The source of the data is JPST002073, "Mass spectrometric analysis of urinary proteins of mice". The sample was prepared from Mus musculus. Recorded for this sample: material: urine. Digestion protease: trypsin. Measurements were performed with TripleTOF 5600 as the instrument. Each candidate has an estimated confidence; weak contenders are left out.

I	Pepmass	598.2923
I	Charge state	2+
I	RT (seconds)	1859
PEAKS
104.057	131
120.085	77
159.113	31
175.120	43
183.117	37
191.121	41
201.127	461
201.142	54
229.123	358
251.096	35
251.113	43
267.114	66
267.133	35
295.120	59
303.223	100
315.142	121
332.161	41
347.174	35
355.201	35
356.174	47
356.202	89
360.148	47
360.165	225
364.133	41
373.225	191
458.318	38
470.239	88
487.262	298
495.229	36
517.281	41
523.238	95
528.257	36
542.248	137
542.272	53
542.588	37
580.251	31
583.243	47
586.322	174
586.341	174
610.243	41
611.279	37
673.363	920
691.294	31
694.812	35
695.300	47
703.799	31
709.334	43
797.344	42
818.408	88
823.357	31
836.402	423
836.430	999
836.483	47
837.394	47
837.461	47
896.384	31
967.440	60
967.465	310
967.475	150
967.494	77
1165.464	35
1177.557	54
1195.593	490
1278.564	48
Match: DLMYSVNPTR (99%)
Calculated monoisotopic mass: 1194.5703 Da
Precursor error: -0.2 ppm
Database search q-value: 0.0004
Protein's organism: Mus musculus
Fragment ions:
mz,ion
836.430,y7
673.363,y6
201.127,a2
229.123,b2
967.465,y8
487.262,y4
360.165,b3
373.225,y3
586.322,y5
470.239,y4-NH3
818.408,y7-H2O
175.120,y1
709.334,b6
610.243,b5
332.161,a3
495.229,int. LMYS
823.357,b7